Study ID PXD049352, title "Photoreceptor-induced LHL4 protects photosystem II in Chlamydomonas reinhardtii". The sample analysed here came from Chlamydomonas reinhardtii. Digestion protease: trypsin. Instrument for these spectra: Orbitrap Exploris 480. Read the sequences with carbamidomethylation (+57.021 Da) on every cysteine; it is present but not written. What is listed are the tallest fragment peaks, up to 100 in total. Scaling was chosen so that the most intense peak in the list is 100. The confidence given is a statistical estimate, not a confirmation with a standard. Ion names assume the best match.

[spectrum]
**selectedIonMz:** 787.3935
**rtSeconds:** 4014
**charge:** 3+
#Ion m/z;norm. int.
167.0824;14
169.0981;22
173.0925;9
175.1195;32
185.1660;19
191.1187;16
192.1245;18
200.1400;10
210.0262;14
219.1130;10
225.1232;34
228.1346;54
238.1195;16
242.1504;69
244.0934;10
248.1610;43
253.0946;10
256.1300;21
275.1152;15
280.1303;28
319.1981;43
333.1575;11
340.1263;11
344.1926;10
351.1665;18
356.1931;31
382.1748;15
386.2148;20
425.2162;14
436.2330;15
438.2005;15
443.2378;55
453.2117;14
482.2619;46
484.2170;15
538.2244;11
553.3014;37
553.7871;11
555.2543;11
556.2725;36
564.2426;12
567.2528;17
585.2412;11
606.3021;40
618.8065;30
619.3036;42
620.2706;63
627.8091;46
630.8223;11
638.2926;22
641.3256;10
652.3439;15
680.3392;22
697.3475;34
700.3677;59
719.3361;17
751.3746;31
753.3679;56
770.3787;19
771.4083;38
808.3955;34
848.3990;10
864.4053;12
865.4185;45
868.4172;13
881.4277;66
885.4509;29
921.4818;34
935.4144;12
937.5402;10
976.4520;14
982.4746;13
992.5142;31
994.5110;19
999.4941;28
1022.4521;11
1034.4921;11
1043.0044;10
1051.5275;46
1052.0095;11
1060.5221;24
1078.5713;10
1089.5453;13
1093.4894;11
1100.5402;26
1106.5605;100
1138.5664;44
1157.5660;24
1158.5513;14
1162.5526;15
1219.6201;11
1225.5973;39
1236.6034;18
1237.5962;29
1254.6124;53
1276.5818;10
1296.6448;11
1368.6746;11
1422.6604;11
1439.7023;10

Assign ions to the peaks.
1106.5605 -> b10 | 242.1504 -> b2 | 700.3677 -> y6 | 228.1346 -> int(NL) | 1254.6124 -> y12 | 482.2619 -> y4 | 627.8091 -> y12^2 | 248.1610 -> y2 | 319.1981 -> y3 | 619.3036 -> y12-NH3^2 | 771.4083 -> y7 | 553.3014 -> y5 | 921.4818 -> b8 | 808.3955 -> b7 | 225.1232 -> b2-NH3 | 992.5142 -> b9 | 356.1931 -> b3 | 618.8065 -> y12-H2O^2 | 885.4509 -> y8 | 1237.5962 -> y12-NH3 | 999.4941 -> y9 | 1100.5402 -> y10 | 1157.5660 -> y11 | 256.1300 -> int(PGT) | 1236.6034 -> y12-H2O | 238.1195 -> int(PGT-H2O) | 191.1187 -> int(AF-CO) | 436.2330 -> int(HLAN) | 484.2170 -> int(PGTNN) | 382.1748 -> int(FAY) | 453.2117 -> int(LSDH) | 868.4172 -> y8-NH3 | 1089.5453 -> b10-NH3 | 982.4746 -> y9-NH3 | 553.7871 -> b10^2 | 630.8223 -> b12^2 | 340.1263 -> int(SDH) | 1422.6604 -> y14-NH3 | 555.2543 -> int(PGTNNA) | 333.1575 -> int(NAF) | 1439.7023 -> y14 | 253.0946 -> int(DH) | 1078.5713 -> a10 | 219.1130 -> int(AF) | 200.1400 -> int(NL-CO) | 173.0925 -> int(AT)

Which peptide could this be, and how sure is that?
* LQNLSDHLANPGTNNAFAYATK (almost certain, 99%)

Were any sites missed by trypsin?
None present.